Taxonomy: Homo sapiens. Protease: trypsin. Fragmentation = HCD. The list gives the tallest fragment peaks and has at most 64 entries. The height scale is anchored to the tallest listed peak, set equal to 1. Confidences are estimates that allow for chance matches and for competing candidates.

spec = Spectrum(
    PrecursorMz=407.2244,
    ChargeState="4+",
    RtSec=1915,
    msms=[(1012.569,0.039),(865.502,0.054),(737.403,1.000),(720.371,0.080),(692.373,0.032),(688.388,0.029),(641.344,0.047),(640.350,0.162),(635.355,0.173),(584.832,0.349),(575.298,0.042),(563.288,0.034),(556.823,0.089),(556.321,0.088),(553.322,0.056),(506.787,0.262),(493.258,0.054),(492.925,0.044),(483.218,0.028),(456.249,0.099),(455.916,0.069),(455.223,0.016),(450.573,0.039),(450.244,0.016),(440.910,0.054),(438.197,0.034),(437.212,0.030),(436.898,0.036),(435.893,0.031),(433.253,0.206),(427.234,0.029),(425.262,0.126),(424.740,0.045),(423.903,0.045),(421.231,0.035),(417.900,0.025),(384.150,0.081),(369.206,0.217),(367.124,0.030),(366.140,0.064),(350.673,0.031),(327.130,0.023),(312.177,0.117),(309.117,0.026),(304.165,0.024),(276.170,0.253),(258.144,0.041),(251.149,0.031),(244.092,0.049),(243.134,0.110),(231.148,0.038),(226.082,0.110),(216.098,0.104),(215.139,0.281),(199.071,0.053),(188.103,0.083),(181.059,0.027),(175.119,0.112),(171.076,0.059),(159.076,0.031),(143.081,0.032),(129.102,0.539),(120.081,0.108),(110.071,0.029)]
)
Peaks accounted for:
175.119,y1+
312.177,y2+
425.262,y3+
553.322,y4+
640.350,y5+
737.403,y6+
369.206,y6++
865.502,y7+
433.253,y7++
1012.569,y8+
506.787,y8++
556.321,y9++
584.832,y10++
635.355,y11++
423.903,y11+++
692.373,y12++
243.134,b2+
720.371,y6-NH3+
424.740,y7-NH3++
215.139,a2+
159.076,internal-TG
188.103,internal-NT-CO
216.098,internal-NT
226.082,internal-EN-H2O
244.092,internal-EN
251.149,internal-LH
258.144,internal-TGV
276.170,internal-FK
304.165,internal-GVF
563.288,internal-PSQLH
110.071,imm(H)
120.081,imm(F)
556.823,y9++ isotope
ID: LENTGVFKPSQLHR (confidence 99%)
Formula: C72H116N22O21 | Monoisotopic mass: 1624.8685 Da | Precursor mass error: -0.0 ppm | Bond coverage: 12 of 13 | From protein: Alpha-protein kinase 1 (ALPK1, Q96QP1) | Taxon: Homo sapiens | Observed mass: 1624.868 Da